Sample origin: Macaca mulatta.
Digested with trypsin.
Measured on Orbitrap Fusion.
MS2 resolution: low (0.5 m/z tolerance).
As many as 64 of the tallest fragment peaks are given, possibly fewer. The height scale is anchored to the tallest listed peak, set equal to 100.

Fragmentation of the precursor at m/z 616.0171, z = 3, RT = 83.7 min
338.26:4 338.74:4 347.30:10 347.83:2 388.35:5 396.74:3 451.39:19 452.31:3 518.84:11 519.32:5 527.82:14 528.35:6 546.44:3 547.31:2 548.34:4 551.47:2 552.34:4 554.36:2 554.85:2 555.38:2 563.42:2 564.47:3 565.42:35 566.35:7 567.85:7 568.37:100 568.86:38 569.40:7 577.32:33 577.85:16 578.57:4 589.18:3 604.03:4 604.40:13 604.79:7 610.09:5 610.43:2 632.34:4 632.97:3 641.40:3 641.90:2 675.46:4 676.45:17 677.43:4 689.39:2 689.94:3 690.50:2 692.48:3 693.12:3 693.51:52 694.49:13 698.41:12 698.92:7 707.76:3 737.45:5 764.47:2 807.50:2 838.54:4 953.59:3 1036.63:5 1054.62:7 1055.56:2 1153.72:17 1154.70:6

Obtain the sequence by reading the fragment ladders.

The precursor ion (m/z 616.0171, charge 3+) has a neutral mass of 1845.029 Da.

y series | from C-terminus | start H2O + H+ (19.018):
y1 451.39: +432.37 = K(+304.21)
y2 565.42: +114.03 = N
y3 693.51: +128.09 = Q
Remainder from the last y ion to MH+: 1152.53 = a gap of unknown composition

Reading the b ions from the N-terminus, with a proton (1.007) as the start:
b2 551.47: +550.46 = possibly D + M, or F + V, or M(+15.99) + V, after taking off the terminal +304.21
b3 737.45: +185.98 = W
b4 838.54: +101.09 = T
b5 953.59: +115.05 = D
b6 1054.62: +101.03 = T
b7 1153.72: +99.10 = V
What remains between the final b ion and the whole peptide (MH+, less water)? 674.31 = a gap of unknown composition

These steps get as far as [550.46]WTDTVQNK[TMTpro], leaving the gaps open.

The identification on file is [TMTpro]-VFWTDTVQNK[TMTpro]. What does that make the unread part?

550.46 Da is [TMTpro]-VF, whose residues add up to 550.344.
The whole peptide comes to 1845.028 Da, against 1845.029 measured.

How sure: secure, 99%
Fragment annotation:
m/z 347.30: y3(2+)
m/z 451.39: y1
m/z 452.31: y1 M+1
m/z 518.84: b6-H2O(2+)
m/z 527.82: b6(2+)
m/z 551.47: b2
m/z 565.42: y2
m/z 566.35: y2 M+1
m/z 568.37: b7-H2O(2+)
m/z 577.32: b7(2+)
m/z 641.40: b8(2+)
m/z 675.46: y3-H2O
m/z 676.45: y3-NH3
m/z 677.43: y3-NH3 M+1
m/z 693.51: y3
m/z 694.49: y3 M+1
m/z 698.41: b9(2+)
m/z 737.45: b3
m/z 838.54: b4
m/z 953.59: b5
m/z 1036.63: b6-H2O
m/z 1054.62: b6
m/z 1055.56: b6 M+1
m/z 1153.72: b7
m/z 1154.70: b7 M+1